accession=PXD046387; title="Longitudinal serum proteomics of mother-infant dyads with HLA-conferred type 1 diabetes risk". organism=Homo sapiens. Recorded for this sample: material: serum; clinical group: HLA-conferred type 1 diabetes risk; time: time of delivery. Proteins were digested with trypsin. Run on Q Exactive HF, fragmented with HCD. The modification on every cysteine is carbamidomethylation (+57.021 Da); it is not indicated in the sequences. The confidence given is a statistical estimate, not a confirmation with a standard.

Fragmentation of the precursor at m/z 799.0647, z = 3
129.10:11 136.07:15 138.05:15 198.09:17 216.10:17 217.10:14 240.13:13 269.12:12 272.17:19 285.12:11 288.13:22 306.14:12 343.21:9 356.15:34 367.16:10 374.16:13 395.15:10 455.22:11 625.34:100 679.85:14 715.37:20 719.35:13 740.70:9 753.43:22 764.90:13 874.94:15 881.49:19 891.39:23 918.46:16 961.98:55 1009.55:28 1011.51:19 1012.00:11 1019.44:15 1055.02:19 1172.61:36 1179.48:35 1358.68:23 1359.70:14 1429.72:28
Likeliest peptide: unidentified
Neutral mass: 2394.172 Da